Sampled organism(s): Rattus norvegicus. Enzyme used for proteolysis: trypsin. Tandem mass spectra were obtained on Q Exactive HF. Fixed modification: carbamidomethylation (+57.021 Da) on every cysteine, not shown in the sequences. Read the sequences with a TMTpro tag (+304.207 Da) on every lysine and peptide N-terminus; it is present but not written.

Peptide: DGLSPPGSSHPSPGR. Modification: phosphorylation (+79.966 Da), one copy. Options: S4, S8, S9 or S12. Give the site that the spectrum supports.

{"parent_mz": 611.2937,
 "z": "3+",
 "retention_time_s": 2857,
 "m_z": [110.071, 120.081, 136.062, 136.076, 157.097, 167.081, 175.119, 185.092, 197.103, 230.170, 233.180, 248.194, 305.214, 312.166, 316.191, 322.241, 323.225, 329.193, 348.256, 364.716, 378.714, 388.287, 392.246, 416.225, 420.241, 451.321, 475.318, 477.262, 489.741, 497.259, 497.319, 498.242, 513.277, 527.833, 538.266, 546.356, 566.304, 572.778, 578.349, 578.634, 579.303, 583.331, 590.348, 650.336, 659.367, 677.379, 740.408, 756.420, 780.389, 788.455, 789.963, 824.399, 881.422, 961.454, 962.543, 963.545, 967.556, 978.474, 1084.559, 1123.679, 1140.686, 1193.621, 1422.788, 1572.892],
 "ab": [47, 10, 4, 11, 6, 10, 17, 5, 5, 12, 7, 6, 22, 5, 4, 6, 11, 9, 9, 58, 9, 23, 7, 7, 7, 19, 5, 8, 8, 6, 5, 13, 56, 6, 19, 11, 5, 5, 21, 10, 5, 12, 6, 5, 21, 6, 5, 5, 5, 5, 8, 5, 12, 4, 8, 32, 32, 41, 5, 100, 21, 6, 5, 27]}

With the modification on S4 there is a fit to y11++ at 538.266, y9 at 881.422 and y10 at 978.474; with it on S8 there is not. For y11++ at 538.266, y9 at 881.422 and y10 at 978.474, S4 gives a match and placement on S9 gives none. Ion evidence (y5 at 513.277, y11++ at 538.266 and y10 at 978.474) fits S4, not S12. S4 bears the modification, and the peptide is DGLS[Phospho]PPGSSHPSPGR.

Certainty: almost certain
Explained peaks:
imm H: 110.07
y1: 175.12
whole tag: 305.21
y3-NH3: 312.17
y3: 329.19
a1: 392.25
y4: 416.23
b1: 420.24
b2: 477.26
y10++: 489.74
y5: 513.28
y11++: 538.27
y12-H3PO4++: 572.78
p-H3PO4+++: 578.63
b3: 590.35
y6: 650.34
b4-H3PO4: 659.37
b5-H3PO4: 756.42
b14-H3PO4++: 780.39
y8: 824.40
y9: 881.42
y10-NH3: 961.45
y10: 978.47
b9-H3PO4: 1084.56